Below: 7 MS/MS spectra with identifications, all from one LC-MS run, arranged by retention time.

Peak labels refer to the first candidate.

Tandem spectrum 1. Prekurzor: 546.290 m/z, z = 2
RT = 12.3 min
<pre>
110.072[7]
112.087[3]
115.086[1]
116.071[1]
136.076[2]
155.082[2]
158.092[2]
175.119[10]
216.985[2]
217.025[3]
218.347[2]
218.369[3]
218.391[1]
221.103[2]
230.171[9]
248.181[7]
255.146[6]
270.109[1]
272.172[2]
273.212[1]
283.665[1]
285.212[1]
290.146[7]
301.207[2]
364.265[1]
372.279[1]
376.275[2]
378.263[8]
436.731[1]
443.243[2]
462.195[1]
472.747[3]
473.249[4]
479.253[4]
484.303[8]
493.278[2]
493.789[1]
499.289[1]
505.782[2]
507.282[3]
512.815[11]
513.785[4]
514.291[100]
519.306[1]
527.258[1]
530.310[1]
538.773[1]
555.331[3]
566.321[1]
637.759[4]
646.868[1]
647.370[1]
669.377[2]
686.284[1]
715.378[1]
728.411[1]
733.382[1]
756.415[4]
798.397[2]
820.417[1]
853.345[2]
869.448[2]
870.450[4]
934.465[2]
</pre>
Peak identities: 514.29 is parent-CH4SO++ | 175.12 is y1 | 230.17 is cleaved tag | 255.15 is y2-NH3 | 473.25 is y4 | 756.42 is b5-CH4SO | 112.09 is immonium R-NH3 | 669.38 is b4-CH4SO | 158.09 is y1-NH3 | 272.17 is y2 | 733.38 is b4 | 715.38 is y6 | 820.42 is b5
Possible identities:
#1 (tmt)-M(ox)LENSPR	90%
Chemical formula: C42[13C]4H79N12[15N]O15S; Share of listed intensity explained: 52%; Organism: Rattus norvegicus

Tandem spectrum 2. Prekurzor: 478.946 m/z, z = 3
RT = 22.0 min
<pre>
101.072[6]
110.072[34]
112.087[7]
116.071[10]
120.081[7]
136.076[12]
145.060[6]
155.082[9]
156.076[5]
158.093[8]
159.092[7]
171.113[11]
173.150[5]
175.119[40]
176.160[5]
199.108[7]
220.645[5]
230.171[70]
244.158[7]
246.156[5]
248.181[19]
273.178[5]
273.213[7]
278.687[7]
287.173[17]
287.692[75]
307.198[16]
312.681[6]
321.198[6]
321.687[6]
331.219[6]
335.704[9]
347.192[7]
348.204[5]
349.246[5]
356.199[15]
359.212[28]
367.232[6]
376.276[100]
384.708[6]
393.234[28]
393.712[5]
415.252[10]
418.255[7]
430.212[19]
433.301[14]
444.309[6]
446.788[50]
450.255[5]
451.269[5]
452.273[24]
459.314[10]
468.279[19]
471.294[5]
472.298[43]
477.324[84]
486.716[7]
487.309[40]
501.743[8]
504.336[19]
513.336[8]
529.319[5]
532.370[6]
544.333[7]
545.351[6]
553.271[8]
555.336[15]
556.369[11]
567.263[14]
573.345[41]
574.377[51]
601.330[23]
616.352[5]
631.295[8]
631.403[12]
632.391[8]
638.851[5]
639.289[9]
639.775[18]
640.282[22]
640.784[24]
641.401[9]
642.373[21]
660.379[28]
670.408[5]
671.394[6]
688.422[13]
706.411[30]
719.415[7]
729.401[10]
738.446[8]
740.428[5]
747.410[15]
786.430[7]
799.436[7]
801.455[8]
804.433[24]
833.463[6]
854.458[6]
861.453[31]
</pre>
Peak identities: 376.28 is y1 | 477.32 is y2 | 287.69 is y3++ | 230.17 is cleaved tag | 574.38 is y3 | 472.30 is b2 | 573.35 is b3 | 861.45 is b7 | 660.38 is b4 | 359.21 is b1 | 804.43 is b6 | 642.37 is b4-H2O | 307.20 is y4-H2O++ | 747.41 is b5 | 555.34 is b3-H2O | 688.42 is y5 | 631.40 is y4 | 171.11 is int PT-CO | 556.37 is y3-H2O | 729.40 is b5-H2O | 459.31 is y2-H2O | 335.70 is y5-H2O++ | 155.08 is int GP | 719.42 is a5 | 278.69 is y3-H2O++ | 199.11 is int PT | 545.35 is a3 | 331.22 is a1 | 671.39 is y5-NH3 | 833.46 is a7 | 145.06 is int SG | 670.41 is y5-H2O
Possible identities:
#1 (tmt)-ELTSSGGPTK(tmt)	99%
Chemical formula: C56[13C]8H109N13[15N]2O21; Share of listed intensity explained: 50%

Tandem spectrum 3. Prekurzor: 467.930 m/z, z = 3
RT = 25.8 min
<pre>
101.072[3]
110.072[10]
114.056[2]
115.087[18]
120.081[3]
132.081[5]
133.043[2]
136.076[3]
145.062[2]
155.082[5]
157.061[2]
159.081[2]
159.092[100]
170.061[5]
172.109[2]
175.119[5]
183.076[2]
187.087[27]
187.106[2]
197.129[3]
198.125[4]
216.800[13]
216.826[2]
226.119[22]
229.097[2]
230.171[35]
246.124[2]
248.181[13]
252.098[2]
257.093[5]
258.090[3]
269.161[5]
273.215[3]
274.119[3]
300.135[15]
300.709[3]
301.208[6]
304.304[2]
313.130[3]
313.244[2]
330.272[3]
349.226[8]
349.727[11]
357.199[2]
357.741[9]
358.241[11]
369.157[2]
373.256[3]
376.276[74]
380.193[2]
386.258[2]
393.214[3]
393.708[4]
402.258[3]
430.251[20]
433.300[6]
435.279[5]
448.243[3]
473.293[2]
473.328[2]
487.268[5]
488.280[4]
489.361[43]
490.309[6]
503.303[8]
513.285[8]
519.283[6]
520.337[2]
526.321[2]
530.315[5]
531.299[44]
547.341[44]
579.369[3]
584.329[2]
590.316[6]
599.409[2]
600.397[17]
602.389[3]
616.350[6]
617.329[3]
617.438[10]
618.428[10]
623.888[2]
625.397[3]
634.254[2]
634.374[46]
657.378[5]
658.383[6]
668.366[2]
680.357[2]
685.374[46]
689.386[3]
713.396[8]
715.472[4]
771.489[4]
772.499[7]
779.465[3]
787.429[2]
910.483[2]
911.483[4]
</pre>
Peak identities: 230.17 is cleaved tag | 713.40 is y6 | 519.28 is b3 | 301.21 is b1 | 616.35 is y5 | 590.32 is b4 | 175.12 is y1 | 488.28 is y4 | 448.24 is b2 | 689.39 is b5 | 101.07 is immonium Q | 373.26 is y3 | 273.22 is a1 | 357.20 is y6++ | 526.32 is b4-CH4SO
Possible identities:
#1 (tmt)-AM(ox)AAVPQDVVR	90%
Chemical formula: C57[13C]4H105N16[15N]O18S; Share of listed intensity explained: 10%; Organism: Rattus norvegicus
Probably co-isolated: (tmt)-AETPGPQIK(tmt)/3 at m/z 466.95, with 376.28 is y1 | 430.25 is b2 | 489.36 is y2 | 531.30 is b3 | 685.37 is b5 | 771.49 is y5 | 910.48 is b7

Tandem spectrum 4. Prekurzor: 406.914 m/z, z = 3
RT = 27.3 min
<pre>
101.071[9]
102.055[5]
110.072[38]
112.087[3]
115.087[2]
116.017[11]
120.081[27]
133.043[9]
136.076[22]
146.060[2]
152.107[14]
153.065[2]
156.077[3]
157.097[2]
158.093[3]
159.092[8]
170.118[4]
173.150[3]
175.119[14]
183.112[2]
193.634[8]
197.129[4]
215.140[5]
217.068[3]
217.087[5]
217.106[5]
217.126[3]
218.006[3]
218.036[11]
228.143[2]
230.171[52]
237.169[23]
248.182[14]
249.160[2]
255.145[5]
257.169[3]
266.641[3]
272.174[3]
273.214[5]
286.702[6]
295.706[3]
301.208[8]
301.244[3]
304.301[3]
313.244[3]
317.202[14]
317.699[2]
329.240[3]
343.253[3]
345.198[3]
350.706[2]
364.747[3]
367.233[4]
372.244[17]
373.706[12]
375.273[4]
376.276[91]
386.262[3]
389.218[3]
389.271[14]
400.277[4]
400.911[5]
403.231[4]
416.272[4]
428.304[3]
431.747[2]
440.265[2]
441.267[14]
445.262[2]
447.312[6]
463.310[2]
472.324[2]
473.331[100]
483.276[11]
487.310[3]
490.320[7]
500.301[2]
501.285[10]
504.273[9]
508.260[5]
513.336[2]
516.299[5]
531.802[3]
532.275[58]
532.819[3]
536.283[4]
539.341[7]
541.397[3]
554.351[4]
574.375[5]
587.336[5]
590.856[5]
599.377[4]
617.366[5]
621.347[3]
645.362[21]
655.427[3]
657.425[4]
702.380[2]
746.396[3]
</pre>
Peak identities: 473.33 is y2 | 376.28 is y1 | 532.28 is b3 | 230.17 is cleaved tag | 237.17 is y2++ | 645.36 is b4 | 372.24 is b2 | 504.27 is a3 | 133.04 is immonium C(cam) | 301.21 is b1 | 273.21 is a1 | 617.37 is a4 | 400.91 is parent-H2O+++ | 574.38 is y3 | 746.40 is b5
Possible identities:
#1 (tmt)-AAC(cam)LTPK(tmt)	99%
Chemical formula: C48[13C]8H97N11[15N]2O14S; Share of listed intensity explained: 46%; Organism: Rattus norvegicus

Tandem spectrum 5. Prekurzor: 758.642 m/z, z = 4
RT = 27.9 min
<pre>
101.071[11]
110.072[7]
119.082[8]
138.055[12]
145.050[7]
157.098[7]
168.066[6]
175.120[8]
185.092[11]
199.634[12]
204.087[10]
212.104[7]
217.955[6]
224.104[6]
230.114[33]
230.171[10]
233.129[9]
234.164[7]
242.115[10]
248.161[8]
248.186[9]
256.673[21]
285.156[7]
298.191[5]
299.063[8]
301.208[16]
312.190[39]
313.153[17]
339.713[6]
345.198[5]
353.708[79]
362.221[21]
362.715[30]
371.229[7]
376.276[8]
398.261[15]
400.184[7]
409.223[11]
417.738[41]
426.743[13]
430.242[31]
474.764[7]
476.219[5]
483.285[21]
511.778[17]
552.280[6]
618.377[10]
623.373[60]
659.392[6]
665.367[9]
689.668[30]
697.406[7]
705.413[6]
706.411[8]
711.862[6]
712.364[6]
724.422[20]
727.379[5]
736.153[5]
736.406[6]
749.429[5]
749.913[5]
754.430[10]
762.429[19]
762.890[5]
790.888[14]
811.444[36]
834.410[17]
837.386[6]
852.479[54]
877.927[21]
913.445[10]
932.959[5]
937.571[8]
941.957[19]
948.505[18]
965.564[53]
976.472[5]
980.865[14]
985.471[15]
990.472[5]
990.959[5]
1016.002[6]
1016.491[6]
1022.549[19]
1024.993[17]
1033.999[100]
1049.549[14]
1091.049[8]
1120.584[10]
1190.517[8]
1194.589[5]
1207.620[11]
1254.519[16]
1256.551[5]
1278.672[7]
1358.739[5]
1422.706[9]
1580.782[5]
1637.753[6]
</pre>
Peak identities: 1034.00 is y24++ | 623.37 is b4 | 852.48 is b6 | 965.56 is b7 | 811.44 is y9 | 230.11 is int QT | 430.24 is y4 | 689.67 is y24+++ | 877.93 is y20++ | 724.42 is b5 | 941.96 is y22++ | 948.51 is y10 | 834.41 is y19++ | 1024.99 is y24-H2O++ | 313.15 is int PSGA | 301.21 is b1 | 985.47 is y23++ | 398.26 is b2 | 790.89 is y18++ | 1049.55 is y11 | 1207.62 is y13 | 101.07 is immonium Q | 185.09 is int PS | 913.45 is y21++ | 242.12 is int PSG | 230.17 is cleaved tag | 1120.58 is y12 | 754.43 is y8 | 665.37 is int PPQTQL | 1422.71 is y16 | 937.57 is a7 | 706.41 is b5-H2O | 175.12 is y1 | 110.07 is immonium H | 212.10 is int GGP | 157.10 is int PS-CO | 400.18 is int PSGAS | 697.41 is y7 | 552.28 is y12-NH3++ | 736.41 is y8-H2O | 712.36 is y16++ isotope | 711.86 is y16++ | 224.10 is int PSG-H2O | 976.47 is y23-H2O++ | 1580.78 is y18 | 932.96 is y22-H2O++
Possible identities:
#1 (tmt)-APPQTQLPSGASSGTGSASATHGGGPLPGTR	99%
Chemical formula: C124[13C]4H208N39[15N]O45; Share of listed intensity explained: 56%
Probably co-isolated: (tmt)-M(ox)GGGGTMNMGDPYGSGGQK(tmt)/3 at m/z 759.36, with 376.28 is y1 | 618.38 is y4 | 705.41 is y5 | 762.43 is y6 | 837.39 is b7 | 1022.55 is y8 | 1254.52 is b11

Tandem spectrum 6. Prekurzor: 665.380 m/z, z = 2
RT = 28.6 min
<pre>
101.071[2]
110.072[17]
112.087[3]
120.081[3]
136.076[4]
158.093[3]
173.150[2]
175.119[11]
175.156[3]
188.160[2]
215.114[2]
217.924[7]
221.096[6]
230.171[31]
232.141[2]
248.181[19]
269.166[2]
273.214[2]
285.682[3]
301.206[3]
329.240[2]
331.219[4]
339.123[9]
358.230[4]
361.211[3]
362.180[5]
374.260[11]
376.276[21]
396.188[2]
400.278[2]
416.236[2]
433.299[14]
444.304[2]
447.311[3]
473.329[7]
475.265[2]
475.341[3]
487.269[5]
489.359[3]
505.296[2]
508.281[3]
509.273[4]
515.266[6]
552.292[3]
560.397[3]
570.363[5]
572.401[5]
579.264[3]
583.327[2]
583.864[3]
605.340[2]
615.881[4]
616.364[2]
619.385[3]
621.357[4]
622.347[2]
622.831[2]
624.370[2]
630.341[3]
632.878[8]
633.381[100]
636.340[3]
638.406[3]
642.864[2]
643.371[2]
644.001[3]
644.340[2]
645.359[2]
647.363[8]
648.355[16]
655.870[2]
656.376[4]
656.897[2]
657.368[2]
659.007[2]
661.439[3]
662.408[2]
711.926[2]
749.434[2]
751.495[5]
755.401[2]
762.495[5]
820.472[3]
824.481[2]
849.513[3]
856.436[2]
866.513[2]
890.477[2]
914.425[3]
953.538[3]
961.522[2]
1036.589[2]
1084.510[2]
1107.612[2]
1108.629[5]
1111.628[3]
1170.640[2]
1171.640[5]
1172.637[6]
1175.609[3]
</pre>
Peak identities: 633.38 is parent-CH4SO++ | 230.17 is cleaved tag | 376.28 is y1 | 515.27 is b3-CH4SO | 751.50 is y4 | 136.08 is immonium Y | 656.38 is parent-H2O++ | 475.34 is y2 | 579.26 is b3 | 638.41 is y3 | 953.54 is y6 | 866.51 is y5 | 890.48 is b6-CH4SO
Possible identities:
#1 (tmt)-M(ox)SDIYVK(tmt)	90%
Chemical formula: C54[13C]8H102N10[15N]2O17S; Share of listed intensity explained: 35%

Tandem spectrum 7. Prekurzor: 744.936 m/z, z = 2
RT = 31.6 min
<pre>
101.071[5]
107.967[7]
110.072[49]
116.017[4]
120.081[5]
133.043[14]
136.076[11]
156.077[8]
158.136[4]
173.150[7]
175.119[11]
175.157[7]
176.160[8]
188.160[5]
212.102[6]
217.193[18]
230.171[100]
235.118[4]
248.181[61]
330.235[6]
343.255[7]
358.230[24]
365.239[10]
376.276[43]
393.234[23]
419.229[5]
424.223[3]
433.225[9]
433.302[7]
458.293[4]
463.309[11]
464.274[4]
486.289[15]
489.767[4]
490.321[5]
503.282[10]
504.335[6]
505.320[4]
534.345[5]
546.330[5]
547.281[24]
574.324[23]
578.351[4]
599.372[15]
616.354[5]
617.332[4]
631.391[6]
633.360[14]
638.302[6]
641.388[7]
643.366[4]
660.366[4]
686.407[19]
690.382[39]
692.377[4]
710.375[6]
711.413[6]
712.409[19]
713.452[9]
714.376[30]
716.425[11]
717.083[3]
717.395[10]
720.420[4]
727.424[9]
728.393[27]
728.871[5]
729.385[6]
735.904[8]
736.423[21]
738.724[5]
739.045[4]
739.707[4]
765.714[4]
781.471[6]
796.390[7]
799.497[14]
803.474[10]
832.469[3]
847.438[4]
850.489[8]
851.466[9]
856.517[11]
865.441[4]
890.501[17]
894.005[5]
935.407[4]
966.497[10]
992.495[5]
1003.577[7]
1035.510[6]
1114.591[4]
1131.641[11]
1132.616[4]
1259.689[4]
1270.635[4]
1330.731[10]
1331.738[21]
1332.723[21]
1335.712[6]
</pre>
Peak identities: 230.17 is cleaved tag | 376.28 is y1 | 690.38 is y4 | 358.23 is b1 | 736.42 is parent-NH3++ | 686.41 is b4 | 890.50 is y6 | 599.37 is b3 | 486.29 is b2 | 633.36 is y3 | 799.50 is b5 | 133.04 is immonium C(cam) | 1131.64 is y8 | 856.52 is b6 | 803.47 is y5 | 1003.58 is y7 | 330.24 is a1 | 781.47 is b5-H2O | 101.07 is immonium Q | 458.29 is a2
Possible identities:
#1 (tmt)-QQLSIGPC(cam)K(tmt)	99%
Chemical formula: C59[13C]8H115N15[15N]2O18S; Share of listed intensity explained: 35%; Organism: Rattus norvegicus

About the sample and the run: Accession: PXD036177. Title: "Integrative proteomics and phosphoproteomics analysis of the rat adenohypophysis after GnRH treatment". The sample was taken from Rattus norvegicus. Digested with trypsin. Recorded with HCD fragmentation (instrument: Q Exactive HF).